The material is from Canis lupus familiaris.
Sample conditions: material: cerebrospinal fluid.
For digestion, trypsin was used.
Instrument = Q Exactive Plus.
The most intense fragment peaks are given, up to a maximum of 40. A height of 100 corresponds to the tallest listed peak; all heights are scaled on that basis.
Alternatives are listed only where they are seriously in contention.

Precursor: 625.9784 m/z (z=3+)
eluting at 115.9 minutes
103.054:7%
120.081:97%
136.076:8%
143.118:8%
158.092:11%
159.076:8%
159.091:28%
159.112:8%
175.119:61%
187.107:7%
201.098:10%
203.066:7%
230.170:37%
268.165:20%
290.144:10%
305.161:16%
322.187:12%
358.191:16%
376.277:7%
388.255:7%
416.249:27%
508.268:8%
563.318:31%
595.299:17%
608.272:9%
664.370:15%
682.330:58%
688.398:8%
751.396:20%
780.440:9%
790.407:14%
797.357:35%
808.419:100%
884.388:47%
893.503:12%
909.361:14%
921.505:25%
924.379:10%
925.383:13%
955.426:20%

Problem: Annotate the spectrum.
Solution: b5 = 808.419 | Imm-F = 120.081 | y1 = 175.119 | y5 = 682.330 | y7 = 884.388 | whole tag = 230.170 | y6 = 797.357 | b2 = 563.318 | Imm-W = 159.091 | b1 = 416.249 | b6 = 921.505 | y8 = 955.426 | b4 = 751.396 | y4 = 595.299 | y2-NH3 = 305.161 | b3 = 664.370 | b5-H2O = 790.407 | y2 = 322.187 | a6 = 893.503 | y1-NH3 = 158.092 | y3 = 508.268 | int. AS = 159.076 | int. SN(deam) = 203.066 | a1 = 388.255

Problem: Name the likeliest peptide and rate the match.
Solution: (tmt)-WFTSGLASN(deam)SSWFR (near certain, 99%)

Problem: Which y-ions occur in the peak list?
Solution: y1, y2, y3, y4, y5, y6, y7 and y8.

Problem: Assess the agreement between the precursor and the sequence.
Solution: We calculate m/z 625.9791, so the error is -1.1 ppm.

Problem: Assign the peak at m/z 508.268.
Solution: The peak at m/z 508.268 is assigned to y3, which represents the last 3 residues (WFR), charge 1+.